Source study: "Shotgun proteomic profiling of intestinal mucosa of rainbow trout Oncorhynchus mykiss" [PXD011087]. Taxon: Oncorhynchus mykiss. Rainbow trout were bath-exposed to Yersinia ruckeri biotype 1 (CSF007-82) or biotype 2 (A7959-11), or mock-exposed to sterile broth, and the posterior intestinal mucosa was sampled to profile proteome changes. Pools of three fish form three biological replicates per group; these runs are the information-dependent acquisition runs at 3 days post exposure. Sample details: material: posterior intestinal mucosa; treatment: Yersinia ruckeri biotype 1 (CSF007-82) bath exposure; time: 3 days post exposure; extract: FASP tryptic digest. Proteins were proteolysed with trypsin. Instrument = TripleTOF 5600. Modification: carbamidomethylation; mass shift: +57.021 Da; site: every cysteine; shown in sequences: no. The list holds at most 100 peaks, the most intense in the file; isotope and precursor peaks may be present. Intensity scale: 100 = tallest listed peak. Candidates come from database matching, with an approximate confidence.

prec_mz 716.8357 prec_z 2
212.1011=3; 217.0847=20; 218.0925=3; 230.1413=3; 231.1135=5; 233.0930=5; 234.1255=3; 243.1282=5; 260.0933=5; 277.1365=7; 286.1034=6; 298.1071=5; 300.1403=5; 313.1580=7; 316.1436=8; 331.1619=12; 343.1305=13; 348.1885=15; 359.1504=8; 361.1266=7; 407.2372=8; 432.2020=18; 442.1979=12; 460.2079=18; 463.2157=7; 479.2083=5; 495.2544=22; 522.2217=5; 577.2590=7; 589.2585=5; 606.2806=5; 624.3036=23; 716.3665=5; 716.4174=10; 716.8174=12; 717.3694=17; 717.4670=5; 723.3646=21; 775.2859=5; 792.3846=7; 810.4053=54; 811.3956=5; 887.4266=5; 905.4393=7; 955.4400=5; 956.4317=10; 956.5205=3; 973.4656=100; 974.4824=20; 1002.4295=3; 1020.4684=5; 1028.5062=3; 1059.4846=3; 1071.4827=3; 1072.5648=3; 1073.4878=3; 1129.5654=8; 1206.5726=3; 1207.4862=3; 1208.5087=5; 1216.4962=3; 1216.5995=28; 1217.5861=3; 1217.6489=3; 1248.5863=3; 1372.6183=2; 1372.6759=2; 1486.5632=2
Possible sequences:
1) TDSGVYSVEFNSK (almost certain)
PTMs: none; Elemental formula: C62H93N15O24; Calculated mass: 1431.6518 Da; Matched intensity: 57%
Identified fragments: b(2) 217.0847, b(3)-H2O 286.1034, y(3)-NH3 331.1619, b(4)-H2O 343.1305, y(3) 348.1885, b(5)-H2O 442.1979, b(5) 460.2079, y(4) 495.2544, y(5)-H2O 606.2806, y(5) 624.3036, y(6) 723.3646, y(7)-H2O 792.3846, y(7) 810.4053, y(8)-H2O 955.4400, y(8)-NH3 956.4317, y(8) 973.4656, y(10) 1129.5654, y(11) 1216.5995